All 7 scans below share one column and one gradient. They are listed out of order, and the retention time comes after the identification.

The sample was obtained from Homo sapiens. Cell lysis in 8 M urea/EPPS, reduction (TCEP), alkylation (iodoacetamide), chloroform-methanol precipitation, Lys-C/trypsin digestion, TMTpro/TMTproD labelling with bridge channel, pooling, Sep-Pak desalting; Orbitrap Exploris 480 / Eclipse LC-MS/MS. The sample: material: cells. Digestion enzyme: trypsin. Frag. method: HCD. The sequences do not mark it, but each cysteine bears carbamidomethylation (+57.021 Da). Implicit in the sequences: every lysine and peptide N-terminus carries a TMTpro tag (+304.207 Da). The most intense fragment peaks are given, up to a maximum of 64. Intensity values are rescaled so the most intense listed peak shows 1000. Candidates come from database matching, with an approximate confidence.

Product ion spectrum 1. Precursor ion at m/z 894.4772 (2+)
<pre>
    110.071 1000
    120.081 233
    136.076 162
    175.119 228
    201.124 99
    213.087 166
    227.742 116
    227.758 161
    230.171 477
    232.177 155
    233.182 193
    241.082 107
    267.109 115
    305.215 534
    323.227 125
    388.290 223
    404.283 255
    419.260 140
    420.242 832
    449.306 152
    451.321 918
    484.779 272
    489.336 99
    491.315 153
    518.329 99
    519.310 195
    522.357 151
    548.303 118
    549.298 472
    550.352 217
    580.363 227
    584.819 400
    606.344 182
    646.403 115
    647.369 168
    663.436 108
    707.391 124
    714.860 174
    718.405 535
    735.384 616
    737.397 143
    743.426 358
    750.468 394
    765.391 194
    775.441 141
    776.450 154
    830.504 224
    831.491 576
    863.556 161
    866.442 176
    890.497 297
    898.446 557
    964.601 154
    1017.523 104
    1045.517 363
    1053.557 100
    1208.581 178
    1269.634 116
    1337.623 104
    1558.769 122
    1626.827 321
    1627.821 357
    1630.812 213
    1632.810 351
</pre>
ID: DVSEYFYEK (90%)
Peak assignments:
<pre>
    110.071 1000 unknown
    120.081 233 imm. F
    136.076 162 imm. Y
    175.119 228 unknown
    201.124 99 unknown
    213.087 166 unknown
    227.742 116 unknown
    227.758 161 unknown
    230.171 477 unknown
    232.177 155 unknown
    233.182 193 unknown
    241.082 107 unknown
    267.109 115 unknown
    305.215 534 whole tag
    323.227 125 unknown
    388.290 223 unknown
    404.283 255 unknown
    419.260 140 unknown
    420.242 832 b(1)
    449.306 152 unknown
    451.321 918 y(1)
    484.779 272 unknown
    489.336 99 unknown
    491.315 153 a(2)
    518.329 99 unknown
    519.310 195 b(2)
    522.357 151 unknown
    548.303 118 unknown
    549.298 472 unknown
    550.352 217 unknown
    580.363 227 y(2)
    584.819 400 unknown
    606.344 182 b(3)
    646.403 115 unknown
    647.369 168 unknown
    663.436 108 unknown
    707.391 124 a(4)
    714.860 174 unknown
    718.405 535 unknown
    735.384 616 b(4)
    737.397 143 unknown
    743.426 358 y(3)
    750.468 394 unknown
    765.391 194 unknown
    775.441 141 unknown
    776.450 154 unknown
    830.504 224 unknown
    831.491 576 unknown
    863.556 161 unknown
    866.442 176 unknown
    890.497 297 y(4)
    898.446 557 b(5)
    964.601 154 unknown
    1017.523 104 a(6)
    1045.517 363 b(6)
    1053.557 100 y(5)
    1208.581 178 b(7)
    1269.634 116 y(7)
    1337.623 104 b(8)
    1558.769 122 unknown
    1626.827 321 unknown
    1627.821 357 unknown
    1630.812 213 unknown
    1632.810 351 unknown
</pre>
RT: 57.0 min

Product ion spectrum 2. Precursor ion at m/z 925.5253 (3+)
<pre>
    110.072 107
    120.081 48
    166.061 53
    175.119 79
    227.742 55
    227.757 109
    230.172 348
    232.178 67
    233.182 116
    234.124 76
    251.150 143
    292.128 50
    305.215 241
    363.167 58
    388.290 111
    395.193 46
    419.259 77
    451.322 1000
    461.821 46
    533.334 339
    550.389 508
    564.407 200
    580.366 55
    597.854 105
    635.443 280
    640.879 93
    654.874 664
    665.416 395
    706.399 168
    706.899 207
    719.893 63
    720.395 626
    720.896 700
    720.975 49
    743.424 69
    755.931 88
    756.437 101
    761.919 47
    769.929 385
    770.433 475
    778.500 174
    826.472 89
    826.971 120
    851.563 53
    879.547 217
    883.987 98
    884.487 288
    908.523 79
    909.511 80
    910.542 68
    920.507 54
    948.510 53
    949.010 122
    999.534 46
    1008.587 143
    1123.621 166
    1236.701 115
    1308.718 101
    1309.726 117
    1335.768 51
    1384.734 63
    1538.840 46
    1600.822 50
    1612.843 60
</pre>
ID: NKVDENMVIDETLDVK (99%)
Peak assignments:
<pre>
    110.072 107 unknown
    120.081 48 unknown
    166.061 53 unknown
    175.119 79 unknown
    227.742 55 unknown
    227.757 109 unknown
    230.172 348 unknown
    232.178 67 unknown
    233.182 116 unknown
    234.124 76 unknown
    251.150 143 unknown
    292.128 50 unknown
    305.215 241 whole tag
    363.167 58 unknown
    388.290 111 unknown
    395.193 46 unknown
    419.259 77 b(1)
    451.322 1000 y(1)
    461.821 46 unknown
    533.334 339 b(4)^2
    550.389 508 y(2)
    564.407 200 unknown
    580.366 55 unknown
    597.854 105 b(5)^2
    635.443 280 unknown
    640.879 93 unknown
    654.874 664 b(6)^2
    665.416 395 y(3)
    706.399 168 unknown
    706.899 207 unknown
    719.893 63 unknown
    720.395 626 b(7)^2
    720.896 700 b(7)^2 M+1
    720.975 49 unknown
    743.424 69 unknown
    755.931 88 unknown
    756.437 101 unknown
    761.919 47 unknown
    769.929 385 b(8)^2
    770.433 475 b(8)^2 M+1
    778.500 174 y(4)
    826.472 89 b(9)^2
    826.971 120 b(9)^2 M+1
    851.563 53 b(2)
    879.547 217 y(5)
    883.987 98 b(10)^2
    884.487 288 unknown
    908.523 79 unknown
    909.511 80 unknown
    910.542 68 unknown
    920.507 54 unknown
    948.510 53 b(11)^2
    949.010 122 unknown
    999.534 46 unknown
    1008.587 143 y(6)
    1123.621 166 y(7)
    1236.701 115 y(8)
    1308.718 101 unknown
    1309.726 117 unknown
    1335.768 51 y(9)
    1384.734 63 unknown
    1538.840 46 b(8)
    1600.822 50 unknown
    1612.843 60 unknown
</pre>
RT: 68.7 min

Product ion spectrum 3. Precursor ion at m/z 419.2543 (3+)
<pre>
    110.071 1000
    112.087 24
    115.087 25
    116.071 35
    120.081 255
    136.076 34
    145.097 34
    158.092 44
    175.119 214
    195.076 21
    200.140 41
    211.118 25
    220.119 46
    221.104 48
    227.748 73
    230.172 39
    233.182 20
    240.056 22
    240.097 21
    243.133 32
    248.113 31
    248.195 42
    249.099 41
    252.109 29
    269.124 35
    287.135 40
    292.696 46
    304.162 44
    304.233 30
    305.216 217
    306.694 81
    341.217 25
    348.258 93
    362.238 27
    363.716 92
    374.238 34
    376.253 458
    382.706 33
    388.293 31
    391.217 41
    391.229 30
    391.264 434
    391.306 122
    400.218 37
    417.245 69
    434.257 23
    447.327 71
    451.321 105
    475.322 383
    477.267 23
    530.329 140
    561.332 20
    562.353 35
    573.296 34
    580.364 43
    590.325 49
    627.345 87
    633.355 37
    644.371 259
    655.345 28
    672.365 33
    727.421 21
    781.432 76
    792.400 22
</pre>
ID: AVHNLLER (99%)
Peak assignments:
<pre>
    110.071 1000 imm. H
    112.087 24 imm. R-NH3
    115.087 25 unknown
    116.071 35 unknown
    120.081 255 unknown
    136.076 34 unknown
    145.097 34 unknown
    158.092 44 y(1)-NH3
    175.119 214 y(1)
    195.076 21 unknown
    200.140 41 unknown
    211.118 25 unknown
    220.119 46 unknown
    221.104 48 unknown
    227.748 73 unknown
    230.172 39 unknown
    233.182 20 unknown
    240.056 22 unknown
    240.097 21 unknown
    243.133 32 internal LE
    248.113 31 unknown
    248.195 42 unknown
    249.099 41 unknown
    252.109 29 internal HN
    269.124 35 unknown
    287.135 40 y(2)-NH3
    292.696 46 unknown
    304.162 44 y(2)
    304.233 30 unknown
    305.216 217 whole tag
    306.694 81 b(3)^2
    341.217 25 internal NLL
    348.258 93 a(1)
    362.238 27 unknown
    363.716 92 b(4)^2
    374.238 34 unknown
    376.253 458 b(1)
    382.706 33 y(6)-NH3^2
    388.293 31 unknown
    391.217 41 y(6)^2
    391.229 30 unknown
    391.264 434 unknown
    391.306 122 unknown
    400.218 37 y(3)-NH3
    417.245 69 y(3)
    434.257 23 unknown
    447.327 71 a(2)
    451.321 105 unknown
    475.322 383 b(2)
    477.267 23 unknown
    530.329 140 y(4)
    561.332 20 unknown
    562.353 35 unknown
    573.296 34 unknown
    580.364 43 unknown
    590.325 49 unknown
    627.345 87 y(5)-NH3
    633.355 37 unknown
    644.371 259 y(5)
    655.345 28 unknown
    672.365 33 unknown
    727.421 21 unknown
    781.432 76 y(6)
    792.400 22 unknown
</pre>
RT: 25.1 min

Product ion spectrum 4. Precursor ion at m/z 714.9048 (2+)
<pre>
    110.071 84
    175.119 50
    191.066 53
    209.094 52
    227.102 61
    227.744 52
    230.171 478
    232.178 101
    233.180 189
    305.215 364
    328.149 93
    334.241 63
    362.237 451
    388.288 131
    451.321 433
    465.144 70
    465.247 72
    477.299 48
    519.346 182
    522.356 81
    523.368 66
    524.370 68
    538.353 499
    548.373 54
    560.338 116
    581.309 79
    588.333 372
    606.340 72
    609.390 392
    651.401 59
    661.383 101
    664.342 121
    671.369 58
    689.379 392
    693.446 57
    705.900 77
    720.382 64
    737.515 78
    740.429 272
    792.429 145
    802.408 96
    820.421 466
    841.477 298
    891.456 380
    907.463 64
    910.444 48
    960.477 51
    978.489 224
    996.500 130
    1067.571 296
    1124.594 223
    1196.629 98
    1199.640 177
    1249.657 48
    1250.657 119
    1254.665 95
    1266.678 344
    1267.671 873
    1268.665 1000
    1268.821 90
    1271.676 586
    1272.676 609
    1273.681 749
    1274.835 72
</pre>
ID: GPETMASK (99%)
Peak assignments:
<pre>
    110.071 84 unknown
    175.119 50 unknown
    191.066 53 unknown
    209.094 52 unknown
    227.102 61 unknown
    227.744 52 unknown
    230.171 478 unknown
    232.178 101 unknown
    233.180 189 unknown
    305.215 364 whole tag
    328.149 93 internal PET
    334.241 63 a(1)
    362.237 451 b(1)
    388.288 131 unknown
    451.321 433 y(1)
    465.144 70 unknown
    465.247 72 unknown
    477.299 48 unknown
    519.346 182 unknown
    522.356 81 unknown
    523.368 66 unknown
    524.370 68 unknown
    538.353 499 y(2)
    548.373 54 unknown
    560.338 116 a(3)
    581.309 79 unknown
    588.333 372 b(3)
    606.340 72 unknown
    609.390 392 y(3)
    651.401 59 unknown
    661.383 101 a(4)
    664.342 121 unknown
    671.369 58 b(4)-H2O
    689.379 392 b(4)
    693.446 57 unknown
    705.900 77 p-H2O^2
    720.382 64 unknown
    737.515 78 unknown
    740.429 272 y(4)
    792.429 145 a(5)
    802.408 96 b(5)-H2O
    820.421 466 b(5)
    841.477 298 y(5)
    891.456 380 b(6)
    907.463 64 unknown
    910.444 48 unknown
    960.477 51 b(7)-H2O
    978.489 224 b(7)
    996.500 130 unknown
    1067.571 296 y(7)
    1124.594 223 unknown
    1196.629 98 unknown
    1199.640 177 unknown
    1249.657 48 unknown
    1250.657 119 unknown
    1254.665 95 unknown
    1266.678 344 unknown
    1267.671 873 unknown
    1268.665 1000 unknown
    1268.821 90 unknown
    1271.676 586 unknown
    1272.676 609 unknown
    1273.681 749 unknown
    1274.835 72 unknown
</pre>
RT: 22.1 min

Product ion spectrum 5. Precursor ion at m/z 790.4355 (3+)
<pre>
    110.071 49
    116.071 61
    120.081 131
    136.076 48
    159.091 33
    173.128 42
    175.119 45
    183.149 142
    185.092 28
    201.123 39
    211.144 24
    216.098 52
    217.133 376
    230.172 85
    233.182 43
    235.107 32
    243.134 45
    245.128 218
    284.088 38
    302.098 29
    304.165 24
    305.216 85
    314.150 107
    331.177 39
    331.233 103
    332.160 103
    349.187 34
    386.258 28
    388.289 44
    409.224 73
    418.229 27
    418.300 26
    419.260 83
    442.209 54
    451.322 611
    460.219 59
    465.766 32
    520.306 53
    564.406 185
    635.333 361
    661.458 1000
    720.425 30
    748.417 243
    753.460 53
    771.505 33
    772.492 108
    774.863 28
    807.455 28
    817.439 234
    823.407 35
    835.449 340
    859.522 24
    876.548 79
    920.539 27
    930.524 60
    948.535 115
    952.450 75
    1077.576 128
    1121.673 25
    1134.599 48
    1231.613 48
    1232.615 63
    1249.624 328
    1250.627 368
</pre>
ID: NTDLSLEGDPFSQPIK (99%)
Peak assignments:
<pre>
    110.071 49 unknown
    116.071 61 unknown
    120.081 131 imm. F
    136.076 48 unknown
    159.091 33 unknown
    173.128 42 internal LS-CO
    175.119 45 unknown
    183.149 142 internal PI-CO
    185.092 28 unknown
    201.123 39 internal LS
    211.144 24 internal PI
    216.098 52 internal SQ
    217.133 376 internal PF-CO
    230.172 85 unknown
    233.182 43 unknown
    235.107 32 internal FS
    243.134 45 internal LE
    245.128 218 internal PF
    284.088 38 internal EGD-H2O
    302.098 29 internal EGD
    304.165 24 unknown
    305.216 85 whole tag
    314.150 107 internal PFS-H2O
    331.177 39 unknown
    331.233 103 y(3)^2
    332.160 103 internal PFS
    349.187 34 unknown
    386.258 28 unknown
    388.289 44 unknown
    409.224 73 unknown
    418.229 27 unknown
    418.300 26 unknown
    419.260 83 b(1)
    442.209 54 unknown
    451.322 611 y(1)
    460.219 59 internal PFSQ
    465.766 32 unknown
    520.306 53 b(2)
    564.406 185 y(2)
    635.333 361 b(3)
    661.458 1000 y(3)
    720.425 30 a(4)
    748.417 243 b(4)
    753.460 53 unknown
    771.505 33 y(4)-H2O
    772.492 108 y(4)-NH3
    774.863 28 unknown
    807.455 28 a(5)
    817.439 234 b(5)-H2O
    823.407 35 unknown
    835.449 340 b(5)
    859.522 24 y(5)-NH3
    876.548 79 y(5)
    920.539 27 a(6)
    930.524 60 b(6)-H2O
    948.535 115 b(6)
    952.450 75 unknown
    1077.576 128 b(7)
    1121.673 25 unknown
    1134.599 48 b(8)
    1231.613 48 b(9)-H2O
    1232.615 63 b(9)-H2O M+1
    1249.624 328 b(9)
    1250.627 368 b(9) M+1
</pre>
RT: 72.2 min

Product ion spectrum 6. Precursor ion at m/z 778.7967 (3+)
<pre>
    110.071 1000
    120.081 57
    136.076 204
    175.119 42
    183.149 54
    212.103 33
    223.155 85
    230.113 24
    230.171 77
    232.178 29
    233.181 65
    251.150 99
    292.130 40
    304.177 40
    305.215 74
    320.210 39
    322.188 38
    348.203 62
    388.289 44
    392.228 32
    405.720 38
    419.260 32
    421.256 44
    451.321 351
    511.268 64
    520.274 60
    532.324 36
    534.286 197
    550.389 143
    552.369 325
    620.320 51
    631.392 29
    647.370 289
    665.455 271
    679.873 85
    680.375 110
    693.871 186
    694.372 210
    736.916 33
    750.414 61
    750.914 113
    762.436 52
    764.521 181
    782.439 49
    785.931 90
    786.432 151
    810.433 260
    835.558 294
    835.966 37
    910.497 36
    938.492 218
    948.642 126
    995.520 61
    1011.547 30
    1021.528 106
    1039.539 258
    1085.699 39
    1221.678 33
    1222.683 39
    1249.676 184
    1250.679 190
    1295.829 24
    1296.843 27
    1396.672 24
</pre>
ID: NDLYQTPLHLAVITK (99%)
Peak assignments:
<pre>
    110.071 1000 imm. H
    120.081 57 unknown
    136.076 204 imm. Y
    175.119 42 unknown
    183.149 54 unknown
    212.103 33 internal QT-H2O
    223.155 85 internal LH-CO
    230.113 24 internal QT
    230.171 77 unknown
    232.178 29 unknown
    233.181 65 unknown
    251.150 99 internal LH
    292.130 40 internal YQ
    304.177 40 unknown
    305.215 74 whole tag
    320.210 39 unknown
    322.188 38 internal HLA
    348.203 62 internal PLH
    388.289 44 unknown
    392.228 32 unknown
    405.720 38 unknown
    419.260 32 b(1)
    421.256 44 internal HLAV
    451.321 351 y(1)
    511.268 64 unknown
    520.274 60 unknown
    532.324 36 internal PLHLA
    534.286 197 b(2)
    550.389 143 unknown
    552.369 325 y(2)
    620.320 51 unknown
    631.392 29 internal PLHLAV
    647.370 289 b(3)
    665.455 271 y(3)
    679.873 85 unknown
    680.375 110 unknown
    693.871 186 b(9)^2
    694.372 210 b(9)^2 M+1
    736.916 33 unknown
    750.414 61 b(10)^2
    750.914 113 unknown
    762.436 52 unknown
    764.521 181 y(4)
    782.439 49 a(4)
    785.931 90 b(11)^2
    786.432 151 b(11)^2 M+1
    810.433 260 b(4)
    835.558 294 y(5)
    835.966 37 unknown
    910.497 36 a(5)
    938.492 218 b(5)
    948.642 126 y(6)
    995.520 61 unknown
    1011.547 30 a(6)
    1021.528 106 b(6)-H2O
    1039.539 258 b(6)
    1085.699 39 y(7)
    1221.678 33 a(8)
    1222.683 39 a(8) M+1
    1249.676 184 b(8)
    1250.679 190 b(8) M+1
    1295.829 24 y(9)
    1296.843 27 y(9) M+1
    1396.672 24 unknown
</pre>
RT: 75.4 min

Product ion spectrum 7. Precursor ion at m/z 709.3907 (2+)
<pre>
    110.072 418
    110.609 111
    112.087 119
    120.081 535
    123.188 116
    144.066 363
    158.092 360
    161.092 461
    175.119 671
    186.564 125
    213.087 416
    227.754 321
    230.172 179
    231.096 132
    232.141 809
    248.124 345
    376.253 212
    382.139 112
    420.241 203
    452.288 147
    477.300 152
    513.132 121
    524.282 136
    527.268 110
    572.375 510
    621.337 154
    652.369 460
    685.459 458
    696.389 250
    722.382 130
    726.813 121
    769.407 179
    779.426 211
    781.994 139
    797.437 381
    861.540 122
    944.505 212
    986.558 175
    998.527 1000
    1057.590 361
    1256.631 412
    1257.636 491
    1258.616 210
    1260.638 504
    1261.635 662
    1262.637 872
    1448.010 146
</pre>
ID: DYITFIEGR (99%)
Peak assignments:
<pre>
    110.072 418 unknown
    110.609 111 unknown
    112.087 119 imm. R-NH3
    120.081 535 imm. F
    123.188 116 unknown
    144.066 363 unknown
    158.092 360 y(1)-NH3
    161.092 461 unknown
    175.119 671 y(1)
    186.564 125 unknown
    213.087 416 unknown
    227.754 321 unknown
    230.172 179 unknown
    231.096 132 unknown
    232.141 809 y(2)
    248.124 345 unknown
    376.253 212 unknown
    382.139 112 unknown
    420.241 203 b(1)
    452.288 147 unknown
    477.300 152 unknown
    513.132 121 unknown
    524.282 136 unknown
    527.268 110 unknown
    572.375 510 unknown
    621.337 154 y(5)
    652.369 460 unknown
    685.459 458 unknown
    696.389 250 b(3)
    722.382 130 y(6)
    726.813 121 unknown
    769.407 179 unknown
    779.426 211 b(4)-H2O
    781.994 139 unknown
    797.437 381 b(4)
    861.540 122 unknown
    944.505 212 b(5)
    986.558 175 unknown
    998.527 1000 y(8)
    1057.590 361 b(6)
    1256.631 412 unknown
    1257.636 491 unknown
    1258.616 210 unknown
    1260.638 504 unknown
    1261.635 662 unknown
    1262.637 872 unknown
    1448.010 146 unknown
</pre>
RT: 62.4 min